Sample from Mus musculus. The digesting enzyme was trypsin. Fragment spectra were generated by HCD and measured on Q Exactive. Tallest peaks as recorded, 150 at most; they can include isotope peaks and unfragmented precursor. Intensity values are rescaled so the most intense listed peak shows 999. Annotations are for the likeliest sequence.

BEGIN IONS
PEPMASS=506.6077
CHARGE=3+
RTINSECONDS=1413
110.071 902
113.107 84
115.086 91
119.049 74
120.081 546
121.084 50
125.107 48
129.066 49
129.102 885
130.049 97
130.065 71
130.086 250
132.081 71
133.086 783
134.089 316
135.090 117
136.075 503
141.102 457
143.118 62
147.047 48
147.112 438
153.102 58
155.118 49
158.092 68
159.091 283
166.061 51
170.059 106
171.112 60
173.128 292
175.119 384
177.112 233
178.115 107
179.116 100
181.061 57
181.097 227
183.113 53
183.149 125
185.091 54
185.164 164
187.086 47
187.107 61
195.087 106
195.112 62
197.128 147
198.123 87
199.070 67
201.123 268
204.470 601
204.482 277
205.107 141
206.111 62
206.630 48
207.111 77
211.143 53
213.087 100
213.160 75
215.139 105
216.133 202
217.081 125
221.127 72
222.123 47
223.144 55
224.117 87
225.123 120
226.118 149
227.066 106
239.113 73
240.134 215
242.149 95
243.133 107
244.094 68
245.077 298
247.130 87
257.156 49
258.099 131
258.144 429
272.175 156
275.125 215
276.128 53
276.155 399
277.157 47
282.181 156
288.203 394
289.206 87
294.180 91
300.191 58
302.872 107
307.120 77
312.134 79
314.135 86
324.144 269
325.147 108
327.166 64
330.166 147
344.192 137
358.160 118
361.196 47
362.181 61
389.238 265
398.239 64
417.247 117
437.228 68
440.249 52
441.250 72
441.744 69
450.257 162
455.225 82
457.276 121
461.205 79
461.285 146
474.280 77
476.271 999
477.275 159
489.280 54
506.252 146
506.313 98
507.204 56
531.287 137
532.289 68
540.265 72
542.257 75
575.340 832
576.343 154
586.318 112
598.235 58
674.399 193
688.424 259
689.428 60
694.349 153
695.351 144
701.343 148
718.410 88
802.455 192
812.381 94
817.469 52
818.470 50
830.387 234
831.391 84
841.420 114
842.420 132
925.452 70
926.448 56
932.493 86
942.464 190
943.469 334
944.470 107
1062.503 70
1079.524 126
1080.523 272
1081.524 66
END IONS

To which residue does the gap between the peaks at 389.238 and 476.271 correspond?
The gap comes to 87.033. The residue that fits is serine (S), residue mass 87.032.

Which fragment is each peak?
m/z 147.112: y1
m/z 276.155: y2
m/z 389.238: y3
m/z 476.271: y4
m/z 575.340: y5
m/z 688.424: y6
m/z 817.469: y7
m/z 932.493: y8
m/z 216.133: b2
m/z 344.192: b3
m/z 457.276: b4
m/z 586.318: b5
m/z 701.343: b6
m/z 830.387: b7
m/z 943.469: b8
m/z 129.102: y1-18
m/z 130.086: y1-17
m/z 258.144: y2-18
m/z 198.123: b2-18
m/z 327.166: b3-17
m/z 440.249: b4-17
m/z 812.381: b7-18
m/z 925.452: b8-18
m/z 282.181: int LVS-18
m/z 300.191: int LVS
m/z 330.166: int SLQ[+0.9840]
m/z 358.160: int LED
m/z 277.157: y2 13C
m/z 477.275: y4 13C
m/z 576.343: y5 13C
m/z 689.428: y6 13C
m/z 818.470: y7 13C
m/z 831.391: b7 13C
m/z 926.448: b8-18 13C
m/z 944.470: b8 13C

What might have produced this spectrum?
SKQLEDELVSLQ[+0.9840]K - very strong, 99%

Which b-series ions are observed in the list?
b2, b3, b4, b5, b6, b7 and b8.